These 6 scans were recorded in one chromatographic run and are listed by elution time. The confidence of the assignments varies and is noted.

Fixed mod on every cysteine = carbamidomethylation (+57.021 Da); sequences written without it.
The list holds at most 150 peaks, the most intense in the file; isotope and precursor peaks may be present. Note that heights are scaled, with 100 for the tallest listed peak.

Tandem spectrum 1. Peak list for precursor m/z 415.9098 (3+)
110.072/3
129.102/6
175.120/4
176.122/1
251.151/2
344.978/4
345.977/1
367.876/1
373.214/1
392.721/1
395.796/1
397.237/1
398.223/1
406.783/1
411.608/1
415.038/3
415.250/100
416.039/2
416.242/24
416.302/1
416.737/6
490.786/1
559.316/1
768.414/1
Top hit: KHLVVKDHNR
Confidence: strong, 90%
Close rivals: none close
Theoretical neutral mass: 1244.7102 Da
Precursor mass error: -2.1 ppm
Peak labels:
mz,ion
175.120,y1
768.414,y6
490.786,y8²⁺
559.316,y9²⁺
373.214,y9³⁺
110.072,Imm-H
176.122,y1 iso1

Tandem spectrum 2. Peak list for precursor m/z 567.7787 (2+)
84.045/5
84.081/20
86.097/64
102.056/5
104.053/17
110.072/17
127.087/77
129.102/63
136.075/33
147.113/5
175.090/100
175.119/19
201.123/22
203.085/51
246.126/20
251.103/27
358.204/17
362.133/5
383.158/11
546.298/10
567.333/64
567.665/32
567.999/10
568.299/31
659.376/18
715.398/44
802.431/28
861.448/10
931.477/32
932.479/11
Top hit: WSDISRGEGK
Confidence: weak, 60%
Close rivals: other, weak, 40%
Peak labels:
mz,ion
147.113,y1
546.298,y5
861.448,y8
129.102,y1-H2O
246.126,a2
84.045,Imm-E-H2O
84.081,Imm-K-NH3
86.097,Imm-L/I
102.056,Imm-E

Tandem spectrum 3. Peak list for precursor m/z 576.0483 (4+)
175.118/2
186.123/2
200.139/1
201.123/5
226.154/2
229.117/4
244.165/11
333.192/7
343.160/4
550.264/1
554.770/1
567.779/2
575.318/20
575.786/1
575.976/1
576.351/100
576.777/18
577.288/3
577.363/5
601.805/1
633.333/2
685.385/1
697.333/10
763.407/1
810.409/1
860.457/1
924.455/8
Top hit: no confident match

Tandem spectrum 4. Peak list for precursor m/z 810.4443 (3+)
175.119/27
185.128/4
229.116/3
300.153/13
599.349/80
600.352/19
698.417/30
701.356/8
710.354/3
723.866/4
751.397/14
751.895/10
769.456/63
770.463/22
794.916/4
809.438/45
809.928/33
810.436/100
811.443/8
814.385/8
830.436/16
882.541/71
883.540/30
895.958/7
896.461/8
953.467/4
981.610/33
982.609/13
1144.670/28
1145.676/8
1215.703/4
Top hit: AIDAKDAEKAQAAYTLAVPVLDR
Confidence: strong, 90%
Close rivals: none close
Theoretical neutral mass: 2428.2962 Da
Precursor mass error: +6.1 ppm
Peak labels:
mz,ion
175.119,y1
599.349,y5
698.417,y6
769.456,y7
882.541,y8
185.128,b2
300.153,b3
814.385,b8
723.866,b14²⁺
810.436,precursor³⁺
229.116,int ID
600.352,y5 iso1
770.463,y7 iso1
883.540,y8 iso1

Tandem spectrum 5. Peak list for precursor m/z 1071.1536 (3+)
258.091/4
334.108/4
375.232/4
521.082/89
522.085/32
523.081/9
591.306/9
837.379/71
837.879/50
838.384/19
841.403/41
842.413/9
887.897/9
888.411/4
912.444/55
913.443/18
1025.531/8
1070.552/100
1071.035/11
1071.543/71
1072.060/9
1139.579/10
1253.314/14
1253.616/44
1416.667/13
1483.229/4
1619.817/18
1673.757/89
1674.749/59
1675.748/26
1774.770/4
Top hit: MSDLGYQSNAQAGLTPCYNNLASYTDSLR with an M+1 precursor
Confidence: strong, 90%
Close rivals: none close
Theoretical neutral mass: 3209.4394 Da
Peak labels:
mz,ion
375.232,y3
591.306,y5
841.403,y7
912.444,y8
1025.531,y9
1139.579,y10
1253.616,y11
1416.667,y12
1673.757,y14
837.379,y14²⁺
1774.770,y15
887.897,y15²⁺
334.108,b3
258.091,int PC
837.879,y14²⁺ iso1
838.384,y14²⁺ iso2
842.413,y7 iso1
913.443,y8 iso1
1674.749,y14 iso1
1675.748,y14 iso2

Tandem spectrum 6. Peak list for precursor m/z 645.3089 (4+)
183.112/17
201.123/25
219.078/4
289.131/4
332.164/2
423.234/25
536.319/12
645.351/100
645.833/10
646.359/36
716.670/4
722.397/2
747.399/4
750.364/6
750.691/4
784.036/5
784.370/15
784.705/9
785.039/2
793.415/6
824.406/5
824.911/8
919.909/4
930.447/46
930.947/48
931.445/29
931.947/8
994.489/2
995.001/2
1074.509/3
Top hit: EVTTCKPDYYRWEQWLFTR
Confidence: very strong, 99%
Close rivals: none close
Theoretical neutral mass: 2577.2111 Da
Precursor mass error: -1.8 ppm
Peak labels:
mz,ion
423.234,y3
536.319,y4
722.397,y5
824.406,y11²⁺
930.447,y13²⁺
994.489,y14²⁺
1074.509,y15²⁺
716.670,y15³⁺
750.364,y16³⁺
784.036,y17³⁺
919.909,b14-H2O²⁺
201.123,a2
289.131,int CK
784.370,y17³⁺ iso1
784.705,y17³⁺ iso2
785.039,y17³⁺ iso3
824.911,y11²⁺ iso1
930.947,y13²⁺ iso1
931.445,y13²⁺ iso2
931.947,y13²⁺ iso3

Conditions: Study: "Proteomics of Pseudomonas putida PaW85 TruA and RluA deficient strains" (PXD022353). The biological material was derived from Pseudomonas putida KT2440. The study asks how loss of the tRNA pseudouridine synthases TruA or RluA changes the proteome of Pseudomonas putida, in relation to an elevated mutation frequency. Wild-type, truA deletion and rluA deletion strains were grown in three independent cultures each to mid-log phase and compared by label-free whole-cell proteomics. Experimental condition: strain: PaW85 (KT2440 isogenic); material: whole cells; genotype: truA deletion; medium: M9 glucose + casamino acids; time: mid-log phase. Protease used: trypsin. Data were collected on LTQ Orbitrap XL.